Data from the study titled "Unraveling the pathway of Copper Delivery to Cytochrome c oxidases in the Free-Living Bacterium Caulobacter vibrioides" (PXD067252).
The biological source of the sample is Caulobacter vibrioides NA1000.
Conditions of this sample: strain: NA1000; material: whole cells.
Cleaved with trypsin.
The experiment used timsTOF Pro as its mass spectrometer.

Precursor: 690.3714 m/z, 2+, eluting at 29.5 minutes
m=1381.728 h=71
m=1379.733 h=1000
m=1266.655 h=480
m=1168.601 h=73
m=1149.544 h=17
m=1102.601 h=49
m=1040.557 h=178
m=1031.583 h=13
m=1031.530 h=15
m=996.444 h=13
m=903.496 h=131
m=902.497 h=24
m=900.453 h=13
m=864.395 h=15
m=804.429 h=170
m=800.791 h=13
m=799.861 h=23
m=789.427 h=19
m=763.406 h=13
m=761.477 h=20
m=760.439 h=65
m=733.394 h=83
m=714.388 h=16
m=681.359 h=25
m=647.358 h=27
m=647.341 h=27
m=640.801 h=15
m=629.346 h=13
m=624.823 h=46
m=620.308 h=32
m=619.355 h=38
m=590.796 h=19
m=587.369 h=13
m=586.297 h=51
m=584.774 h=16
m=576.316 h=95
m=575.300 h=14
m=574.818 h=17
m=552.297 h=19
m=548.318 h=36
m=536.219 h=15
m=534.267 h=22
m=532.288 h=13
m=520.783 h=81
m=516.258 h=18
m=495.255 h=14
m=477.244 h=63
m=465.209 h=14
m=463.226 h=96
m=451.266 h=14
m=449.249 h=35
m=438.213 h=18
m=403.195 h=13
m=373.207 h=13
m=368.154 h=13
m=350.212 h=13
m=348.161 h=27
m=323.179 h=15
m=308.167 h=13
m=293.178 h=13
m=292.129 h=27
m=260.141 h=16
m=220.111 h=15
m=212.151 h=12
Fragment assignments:
620.308	y6
733.394	y7
804.429	y8
903.496	y9
1040.557	y10
520.783	y10 2+
1266.655	y12
477.244	b4
576.316	b5
647.358	b6
760.439	b7
1102.601	b11
260.141	y2-H2O
624.823	y12-H2O 2+
629.346	b6-H2O
449.249	a4
548.318	a5
619.355	a6
681.359	p-H2O 2+
1379.733	p
534.267	int(PEHVA)
Shortlist:
1) IPEHVALAAEAMK (99%)
Molecular formula: C61H102N16O18S | Precursor mass error: +0.3 ppm | Matched intensity: 74% | Backbone bonds with an ion: 7 of 12 | Protein: NADPH-dependent FMN reductase ArsH (CCNA_01574, A0A0H3C6Z4) | Protein positions: 226-238 | Organism: Caulobacter vibrioides | Precursor neutral mass: 1378.728 Da | Order not fixed by the main ion series: P2-E3, A8-A11, M12-K13